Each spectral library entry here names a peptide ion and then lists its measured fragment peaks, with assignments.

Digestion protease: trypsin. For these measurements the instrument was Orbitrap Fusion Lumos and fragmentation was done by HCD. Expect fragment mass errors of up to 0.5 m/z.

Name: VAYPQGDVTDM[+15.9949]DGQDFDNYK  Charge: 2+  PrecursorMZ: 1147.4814
226.11,23.60;
283.22,9.54;
310.24,20.52 (y2);
328.15,11.46;
378.11,21.06;
398.15,31.36;
424.24,17.98 (y3);
468.22,15.68;
477.24,10.47;
486.16,9.93;
497.24,12.25;
521.35,11.93 (y4-H2O);
539.24,45.28 (y4);
557.25,29.40;
558.14,9.95;
668.16,11.98;
671.40,31.78;
686.28,32.29 (y5);
713.58,20.93;
714.32,10.75 (b7-NH3);
770.46,9.79;
801.34,19.01 (y6);
802.32,15.82;
830.47,9.89 (b8);
911.46,10.63 (y7-H2O);
934.58,15.46;
940.36,10.71;
941.11,9.02;
949.12,39.45;
949.88,14.89;
963.76,16.42;
972.53,22.03;
975.34,12.06;
981.23,100.00 (y17^2);
981.95,42.41;
986.54,46.33 (y8);
988.33,8.97;
1030.74,29.23;
1031.37,11.20;
1054.00,9.65;
1062.59,18.46 (y18^2);
1063.72,9.89;
1068.55,28.73;
1101.52,14.44 (y9);
1103.57,31.04;
1130.42,9.41;
1184.48,17.12;
1185.37,8.86;
1275.62,10.04;
1300.45,15.69;
1363.52,9.30 (y11);
1364.66,8.85 (y11 iso1);
1400.67,13.82;
1401.53,15.74;
1464.59,25.46 (y12);
1465.73,19.72 (y12 iso1);
1466.64,9.67;
1499.66,14.05;
1563.76,11.06 (y13);
1672.89,9.38;
1735.85,17.39 (y15);
1736.79,12.72 (y15 iso1);
1897.78,10.40;
1960.80,10.47 (y17)
Probability correct: 0.99